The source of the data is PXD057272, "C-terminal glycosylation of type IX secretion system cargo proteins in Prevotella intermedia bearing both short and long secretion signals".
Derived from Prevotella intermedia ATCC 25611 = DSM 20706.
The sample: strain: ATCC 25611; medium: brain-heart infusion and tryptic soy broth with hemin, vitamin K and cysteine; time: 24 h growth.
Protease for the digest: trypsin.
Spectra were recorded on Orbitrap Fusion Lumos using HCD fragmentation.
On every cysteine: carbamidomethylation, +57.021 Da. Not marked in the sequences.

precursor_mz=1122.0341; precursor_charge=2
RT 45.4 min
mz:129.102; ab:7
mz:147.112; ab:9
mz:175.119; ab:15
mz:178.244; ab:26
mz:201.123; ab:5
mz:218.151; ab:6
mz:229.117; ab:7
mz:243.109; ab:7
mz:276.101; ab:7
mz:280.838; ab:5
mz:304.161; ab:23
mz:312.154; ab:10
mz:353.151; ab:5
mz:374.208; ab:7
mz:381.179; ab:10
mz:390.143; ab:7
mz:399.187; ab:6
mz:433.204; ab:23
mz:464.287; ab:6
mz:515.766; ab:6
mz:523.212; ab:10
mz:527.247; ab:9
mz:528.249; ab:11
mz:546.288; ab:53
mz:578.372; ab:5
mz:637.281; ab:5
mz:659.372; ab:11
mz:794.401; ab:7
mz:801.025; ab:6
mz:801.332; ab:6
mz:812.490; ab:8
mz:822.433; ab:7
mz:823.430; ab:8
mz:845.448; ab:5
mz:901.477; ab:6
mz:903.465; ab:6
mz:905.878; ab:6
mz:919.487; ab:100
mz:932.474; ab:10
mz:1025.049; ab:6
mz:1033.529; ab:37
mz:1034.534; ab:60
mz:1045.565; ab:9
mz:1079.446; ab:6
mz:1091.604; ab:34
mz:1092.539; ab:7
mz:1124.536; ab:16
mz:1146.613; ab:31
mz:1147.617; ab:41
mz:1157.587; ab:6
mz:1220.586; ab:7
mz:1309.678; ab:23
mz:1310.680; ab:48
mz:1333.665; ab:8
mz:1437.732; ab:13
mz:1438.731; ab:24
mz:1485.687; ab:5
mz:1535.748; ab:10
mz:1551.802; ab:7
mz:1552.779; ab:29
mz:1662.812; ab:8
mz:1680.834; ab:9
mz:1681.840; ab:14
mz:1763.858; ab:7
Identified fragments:
mz,ion
175.119,y1
304.161,y2
433.204,y3
546.288,y4
659.372,y5
822.433,y6
919.487,y7
1033.529,y8
1146.613,y9
1309.678,y10
1437.732,y11
229.117,b2
901.477,y7-H2O
1662.812,y13-NH3
312.154,b3-H2O
399.187,b4-H2O
1079.446,b9-H2O
201.123,a2
243.109,QN internal
276.101,M[Oxidation]Q internal
374.208,PYI internal
390.143,M[Oxidation]QN internal
1147.617,y9 M+1
Top hit: EVTSM[Oxidation]QNQYLNPYILEER
Confidence: 99%
Error: -1.8 ppm | Matched intensity: 48% | Bond coverage: 12 of 17 | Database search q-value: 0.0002 | Taxon: Prevotella intermedia | Measured neutral mass: 2242.054 Da